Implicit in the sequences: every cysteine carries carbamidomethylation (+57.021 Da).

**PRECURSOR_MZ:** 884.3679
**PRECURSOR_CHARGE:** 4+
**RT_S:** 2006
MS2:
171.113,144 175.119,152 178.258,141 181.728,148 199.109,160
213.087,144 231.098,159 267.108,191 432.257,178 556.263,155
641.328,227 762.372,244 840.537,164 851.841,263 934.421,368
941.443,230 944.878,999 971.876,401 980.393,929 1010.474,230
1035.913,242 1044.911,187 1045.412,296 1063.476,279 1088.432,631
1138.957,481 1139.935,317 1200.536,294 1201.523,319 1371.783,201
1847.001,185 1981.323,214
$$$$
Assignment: TPTPLMANDSTETSEAGEEEEDHEGDSENKER (0.90)
PTMs: none; Elemental formula: C139H216N40O66S; Calculated mass: 3533.4496 Da; Precursor mass error: -2.0 ppm; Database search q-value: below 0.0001; Protein: Synaptic vesicle membrane protein VAT-1 homolog-like (VAT1L, Q9HCJ6); Protein's organism: Homo sapiens; Order taken from the database: T1-P2, T3-M6, A7-D9, S10-E12, G17-E18, E19-D22, G25-D26, S27-N29, K30-E31
Explained peaks: 175.12 y1, 432.26 y3, 762.37 y6, 934.42 y8, 1063.48 y9, 1200.54 y10, 851.84 y14^2+, 944.88 y16^2+, 980.39 y17^2+, 1044.91 y18^2+, 1088.43 y19^2+, 1138.96 y20^2+, 199.11 b2, 641.33 b6, 941.44 b9, 971.88 y17-NH3^2+, 1035.91 y18-H2O^2+, 1010.47 b10-H2O, 171.11 a2, 213.09 TE-H2O internal, 231.10 TE internal, 267.11 HE internal, 1045.41 y18^2+ M+1

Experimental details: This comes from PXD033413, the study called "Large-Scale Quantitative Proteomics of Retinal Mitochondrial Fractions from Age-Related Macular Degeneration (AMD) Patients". The sample under study is from Homo sapiens. Enzyme: trypsin. Source instrument: Orbitrap Fusion Lumos.